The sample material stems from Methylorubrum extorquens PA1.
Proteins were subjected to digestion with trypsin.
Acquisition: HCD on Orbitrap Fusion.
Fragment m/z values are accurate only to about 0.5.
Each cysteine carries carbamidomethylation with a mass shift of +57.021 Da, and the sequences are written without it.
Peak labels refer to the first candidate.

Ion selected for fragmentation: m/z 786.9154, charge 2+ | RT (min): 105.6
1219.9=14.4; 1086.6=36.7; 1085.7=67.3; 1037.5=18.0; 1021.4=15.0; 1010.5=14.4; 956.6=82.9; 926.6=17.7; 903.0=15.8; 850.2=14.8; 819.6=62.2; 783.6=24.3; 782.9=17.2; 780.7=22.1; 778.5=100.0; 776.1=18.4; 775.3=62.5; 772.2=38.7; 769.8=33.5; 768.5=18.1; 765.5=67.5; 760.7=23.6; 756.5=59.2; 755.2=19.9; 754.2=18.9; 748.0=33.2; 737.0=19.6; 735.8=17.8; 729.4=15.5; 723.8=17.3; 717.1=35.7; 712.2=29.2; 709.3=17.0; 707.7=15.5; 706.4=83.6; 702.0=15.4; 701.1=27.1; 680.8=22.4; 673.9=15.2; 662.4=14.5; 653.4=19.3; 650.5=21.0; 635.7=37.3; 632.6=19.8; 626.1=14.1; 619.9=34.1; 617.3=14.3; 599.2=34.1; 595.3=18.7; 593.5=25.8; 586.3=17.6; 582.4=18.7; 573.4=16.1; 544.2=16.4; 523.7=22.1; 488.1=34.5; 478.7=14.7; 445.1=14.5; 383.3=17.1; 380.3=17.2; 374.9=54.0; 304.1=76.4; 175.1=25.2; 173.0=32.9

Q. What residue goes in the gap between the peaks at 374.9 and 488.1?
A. The match is leucine or isoleucine (L/I): gap 113.2, residue mass 113.1.

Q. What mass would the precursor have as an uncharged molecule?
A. 1571.816 Da, found by subtracting 1.00728 from the m/z and multiplying the difference by 2.

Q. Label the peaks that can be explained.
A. b1+ at 173.0, y1+ at 175.1, b2+ at 304.1, b3+ at 374.9, b4+ at 488.1, y5+ at 593.5, b5-H2O+ at 599.2, b5+ at 617.3, y11++ at 635.7, y12++ at 701.1, y6+ at 706.4, b6+ at 754.2, y7+ at 819.6, y8+ at 956.6, y9+ at 1085.7, y9+ iso1 at 1086.6

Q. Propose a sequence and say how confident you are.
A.
  (carb)-EMAIEHLLFGTIR: good

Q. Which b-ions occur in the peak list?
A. b1, b2, b3, b4, b5 and b6.

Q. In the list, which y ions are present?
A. y1, y5, y6, y7, y8, y9, y11 and y12.

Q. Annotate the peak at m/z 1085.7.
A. m/z 1085.7 is labelled y9+, which refers to the last 9 residues (EHLLFGTIR), charge 1+.